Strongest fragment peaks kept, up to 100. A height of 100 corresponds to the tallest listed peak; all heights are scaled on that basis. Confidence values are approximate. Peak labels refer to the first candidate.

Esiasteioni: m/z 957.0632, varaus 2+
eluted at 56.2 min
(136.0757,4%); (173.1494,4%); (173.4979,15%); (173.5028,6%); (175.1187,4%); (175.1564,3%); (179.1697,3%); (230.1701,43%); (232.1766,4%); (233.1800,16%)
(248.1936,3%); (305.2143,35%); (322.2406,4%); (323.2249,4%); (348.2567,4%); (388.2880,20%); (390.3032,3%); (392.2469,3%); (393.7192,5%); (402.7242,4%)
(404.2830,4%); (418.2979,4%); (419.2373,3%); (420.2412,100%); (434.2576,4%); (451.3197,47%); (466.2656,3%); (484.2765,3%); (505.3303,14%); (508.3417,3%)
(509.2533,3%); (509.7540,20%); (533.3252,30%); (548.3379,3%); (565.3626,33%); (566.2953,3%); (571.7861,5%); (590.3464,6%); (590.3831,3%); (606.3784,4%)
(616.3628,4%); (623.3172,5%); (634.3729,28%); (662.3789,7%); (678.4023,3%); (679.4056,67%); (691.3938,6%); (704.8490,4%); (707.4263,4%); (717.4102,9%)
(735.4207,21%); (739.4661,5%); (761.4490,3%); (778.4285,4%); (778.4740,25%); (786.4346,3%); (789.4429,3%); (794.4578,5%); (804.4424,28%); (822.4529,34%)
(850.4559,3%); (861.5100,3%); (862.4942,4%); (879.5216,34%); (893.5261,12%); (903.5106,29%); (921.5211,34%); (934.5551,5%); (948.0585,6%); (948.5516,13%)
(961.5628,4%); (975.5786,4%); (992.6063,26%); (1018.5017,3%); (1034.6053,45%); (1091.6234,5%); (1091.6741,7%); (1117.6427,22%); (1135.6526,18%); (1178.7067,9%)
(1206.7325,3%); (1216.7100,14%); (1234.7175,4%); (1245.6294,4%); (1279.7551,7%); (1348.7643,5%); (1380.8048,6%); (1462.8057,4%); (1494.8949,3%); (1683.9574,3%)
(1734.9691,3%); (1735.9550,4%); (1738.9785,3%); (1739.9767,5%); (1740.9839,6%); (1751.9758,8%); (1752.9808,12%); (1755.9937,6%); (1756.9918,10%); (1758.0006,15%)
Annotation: 305.21 (cleaved tag) | 392.25 (a1) | 420.24 (b1) | 451.32 (y1) | 505.33 (a2) | 533.33 (b2) | 548.34 (y2-NH3) | 565.36 (y2) | 606.38 (a3) | 616.36 (b3-H2O) | 634.37 (b3) | 662.38 (y3-NH3) | 679.41 (y3) | 707.43 (a4) | 717.41 (b4-H2O) | 735.42 (b4) | 761.45 (y4-NH3) | 778.47 (y4) | 794.46 (a5) | 804.44 (b5-H2O) | 822.45 (b5) | 861.51 (y5-H2O) | 862.49 (y5-NH3) | 879.52 (y5) | 893.53 (a6) | 903.51 (b6-H2O) | 921.52 (b6) | 948.06 (precursor-H2O++) | 948.55 (precursor-NH3++) | 975.58 (y6-NH3) | 992.61 (y6) | 1034.61 (b7) | 1091.67 (y7) | 1117.64 (b8-H2O) | 1135.65 (b8) | 1178.71 (y8) | 1206.73 (a9) | 1216.71 (b9-H2O) | 1234.72 (b9) | 1279.76 (y9) | 1348.76 (b10) | 1380.80 (y10) | 1462.81 (b11)
Suggested sequence: [TMTpro]-DITTSVLTVNNK[TMTpro] (prob. 0.99)
Mods: a TMTpro tag on the N-terminus and a TMTpro tag on K12; Formula: C71[13C]14H147N17[15N]4O27; Mass error: -0.4 ppm; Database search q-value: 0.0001; Residues whose order the peaks leave open: none

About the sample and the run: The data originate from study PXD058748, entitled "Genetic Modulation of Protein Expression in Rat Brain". The sample under study is from Rattus norvegicus. The sample: material: whole brain. The peptides result from digestion with trypsin. Acquisition details: instrument Orbitrap Fusion, fragmentation HCD.